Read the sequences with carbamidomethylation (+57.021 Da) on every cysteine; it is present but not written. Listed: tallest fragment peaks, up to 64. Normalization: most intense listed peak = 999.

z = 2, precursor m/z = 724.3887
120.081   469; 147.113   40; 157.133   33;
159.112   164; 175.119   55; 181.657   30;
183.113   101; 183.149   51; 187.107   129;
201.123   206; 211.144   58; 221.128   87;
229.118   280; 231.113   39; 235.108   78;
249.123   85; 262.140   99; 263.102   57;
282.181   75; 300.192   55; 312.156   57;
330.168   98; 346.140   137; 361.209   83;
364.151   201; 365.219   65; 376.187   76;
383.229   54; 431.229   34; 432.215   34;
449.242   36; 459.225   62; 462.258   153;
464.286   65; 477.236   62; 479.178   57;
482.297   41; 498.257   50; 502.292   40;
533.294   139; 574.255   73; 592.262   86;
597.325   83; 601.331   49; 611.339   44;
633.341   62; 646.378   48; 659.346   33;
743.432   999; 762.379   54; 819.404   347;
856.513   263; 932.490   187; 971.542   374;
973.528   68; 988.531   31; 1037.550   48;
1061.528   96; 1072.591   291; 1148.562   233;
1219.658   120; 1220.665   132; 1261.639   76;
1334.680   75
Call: LDFTDLPLATVDK [0.99]
Modified residues: none | Elemental formula: C66H106N14O22 | Mass error: +1.5 ppm | Backbone bonds with an ion: 12 of 12 | Source protein: Thymidine phosphorylase (deoA, P9WFS1) | Position in protein: 74-86 | Protein's organism: Mycobacterium tuberculosis | Precursor neutral mass: 1446.763 Da
Explained peaks:
y1	147.113
y2	262.140
y3	361.209
y4	462.258
y5	533.294
y6	646.378
y7	743.432
y8	856.513
y9	971.542
y10	1072.591
y11	1219.658
y12	1334.680
b2	229.118
b3	376.187
b4	477.236
b5	592.262
y11-H2O(2+)	601.331
b4-H2O	459.225
b5-H2O	574.255
a2	201.123
a4	449.242
internal LP-CO	183.149
internal LP	211.144
internal FT-CO	221.128
internal FT-H2O	231.113
internal DF-CO	235.108
internal FT	249.123
internal DF	263.102
internal PLA	282.181
internal TDL-H2O	312.156
internal TDL	330.168
internal DFT-H2O	346.140
internal DFT	364.151
internal PLAT	383.229
internal DFTD	479.178
internal PLATV	482.297
internal PLATVD	597.325
imm. F	120.081
y11 iso1	1220.665
Another precursor seems to contribute: SVLSELGEMEVVR [z=2] - y1 175.119, b2 187.107, b3 300.192, y5 633.341, y6 762.379, y7 819.404, y8 932.490, y9 1061.528, y10 1148.562, y11 1261.639

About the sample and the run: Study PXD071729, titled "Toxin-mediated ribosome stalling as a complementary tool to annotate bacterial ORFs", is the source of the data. Organism(s): Mycobacterium tuberculosis H37Rv. The protein sample was treated with trypsin for digestion. Instrument | Orbitrap Eclipse.